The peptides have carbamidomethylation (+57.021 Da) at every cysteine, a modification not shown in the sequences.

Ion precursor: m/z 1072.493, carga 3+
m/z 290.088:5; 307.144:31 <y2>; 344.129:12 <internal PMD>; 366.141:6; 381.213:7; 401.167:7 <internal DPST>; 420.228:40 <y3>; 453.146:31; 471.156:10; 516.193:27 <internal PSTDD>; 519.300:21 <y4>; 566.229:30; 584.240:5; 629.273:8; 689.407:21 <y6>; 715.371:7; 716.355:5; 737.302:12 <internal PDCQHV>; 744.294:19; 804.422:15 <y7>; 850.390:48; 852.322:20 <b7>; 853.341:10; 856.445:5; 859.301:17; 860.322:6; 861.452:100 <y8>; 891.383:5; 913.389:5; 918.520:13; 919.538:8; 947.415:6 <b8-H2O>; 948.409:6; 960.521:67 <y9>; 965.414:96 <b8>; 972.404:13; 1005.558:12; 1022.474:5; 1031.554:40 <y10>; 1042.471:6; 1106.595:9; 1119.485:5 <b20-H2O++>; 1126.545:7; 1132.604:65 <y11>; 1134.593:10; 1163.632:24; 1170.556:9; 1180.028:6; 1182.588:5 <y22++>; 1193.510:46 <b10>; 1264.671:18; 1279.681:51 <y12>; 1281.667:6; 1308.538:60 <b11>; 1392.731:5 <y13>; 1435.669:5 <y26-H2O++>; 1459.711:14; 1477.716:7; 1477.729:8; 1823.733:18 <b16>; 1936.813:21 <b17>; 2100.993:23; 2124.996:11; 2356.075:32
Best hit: DPDCQHVLPMDPSTDDLFTAVGDGIVLCK
Conf.: 99%
Mods: only the fixed ones
Calculated mass: 3214.4621 Da
Intensity explained: 63%
Backbone bonds with an ion: 15 of 28

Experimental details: Origin (species): Danio rerio. Sample conditions: material: regenerating mandible tissue. Digestion: trypsin. Mass spectrometer used: Q Exactive HF. The software merged each recognised isotope cluster into one peak at charge 1.